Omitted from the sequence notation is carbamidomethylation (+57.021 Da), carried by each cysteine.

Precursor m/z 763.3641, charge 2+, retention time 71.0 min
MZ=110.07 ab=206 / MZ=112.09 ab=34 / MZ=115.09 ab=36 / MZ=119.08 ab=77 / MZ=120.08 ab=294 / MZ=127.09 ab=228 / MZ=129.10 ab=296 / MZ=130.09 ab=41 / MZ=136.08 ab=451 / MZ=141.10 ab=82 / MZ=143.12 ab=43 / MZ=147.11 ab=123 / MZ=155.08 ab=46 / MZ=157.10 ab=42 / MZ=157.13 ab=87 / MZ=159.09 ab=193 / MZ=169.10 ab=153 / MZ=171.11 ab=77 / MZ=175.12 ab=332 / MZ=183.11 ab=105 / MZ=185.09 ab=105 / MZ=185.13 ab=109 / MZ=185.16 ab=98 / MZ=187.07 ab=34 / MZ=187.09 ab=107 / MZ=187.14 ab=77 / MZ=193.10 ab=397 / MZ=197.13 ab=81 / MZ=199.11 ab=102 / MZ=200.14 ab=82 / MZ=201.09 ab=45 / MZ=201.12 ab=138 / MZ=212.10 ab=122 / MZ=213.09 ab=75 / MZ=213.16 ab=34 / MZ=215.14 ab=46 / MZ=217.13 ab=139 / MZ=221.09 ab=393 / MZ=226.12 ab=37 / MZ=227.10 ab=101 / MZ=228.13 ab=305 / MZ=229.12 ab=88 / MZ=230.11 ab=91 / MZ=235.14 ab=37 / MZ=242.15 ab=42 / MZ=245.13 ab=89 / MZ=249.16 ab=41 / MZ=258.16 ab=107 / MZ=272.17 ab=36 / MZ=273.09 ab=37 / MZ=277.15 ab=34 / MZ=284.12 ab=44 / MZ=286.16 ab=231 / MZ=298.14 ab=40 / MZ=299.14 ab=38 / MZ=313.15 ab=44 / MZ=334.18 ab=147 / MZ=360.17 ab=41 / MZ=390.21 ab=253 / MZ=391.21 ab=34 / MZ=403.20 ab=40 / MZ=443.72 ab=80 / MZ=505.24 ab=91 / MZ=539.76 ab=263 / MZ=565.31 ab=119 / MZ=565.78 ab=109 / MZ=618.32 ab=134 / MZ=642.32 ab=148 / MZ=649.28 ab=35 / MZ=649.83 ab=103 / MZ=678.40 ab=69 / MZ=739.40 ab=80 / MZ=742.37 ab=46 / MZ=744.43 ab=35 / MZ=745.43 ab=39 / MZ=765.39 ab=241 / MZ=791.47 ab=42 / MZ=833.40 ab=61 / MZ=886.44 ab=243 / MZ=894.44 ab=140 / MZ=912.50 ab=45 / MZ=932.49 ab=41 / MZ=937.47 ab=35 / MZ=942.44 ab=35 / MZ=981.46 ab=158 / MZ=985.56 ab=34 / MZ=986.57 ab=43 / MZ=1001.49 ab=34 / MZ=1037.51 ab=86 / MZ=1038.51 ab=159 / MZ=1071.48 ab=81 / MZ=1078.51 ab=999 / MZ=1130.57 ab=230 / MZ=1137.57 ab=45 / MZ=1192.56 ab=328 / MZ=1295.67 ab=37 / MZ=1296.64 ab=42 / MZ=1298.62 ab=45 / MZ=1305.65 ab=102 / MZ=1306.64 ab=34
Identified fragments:
1078.51 y9
136.08 Imm-Y
193.10 a2
221.09 b2
175.12 y1
1192.56 y10
228.13 internal-IN
120.08 Imm-F
539.76 y9^2+
390.21 y3
765.39 y6
981.46 y8
334.18 b3
894.44 y7
201.12 internal-LD-28
618.32 y5
212.10 internal-NP
185.09 internal-PS
1305.65 y11
505.24 y4
229.12 internal-LD
200.14 internal-IN-28
157.10 internal-PS-28
249.16 internal-YI-28
299.14 internal-NPS
277.15 internal-YI
112.09 Imm-R-17
Putative IDs:
  GYINPSEFLDSQR (90%)
PTMs: none | Share of listed intensity explained: 49% | Backbone bonds with an ion: 10 of 12 | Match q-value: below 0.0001 | Protein: SpoVR-like protein (MXAN_5828, Q1D058) | Taxon: Myxococcus xanthus | Order taken from the database: G1-Y2, S11-Q12

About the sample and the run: Species: Myxococcus xanthus DK 1622. The peptides come from proteins digested with trypsin. MS instrument: Q Exactive.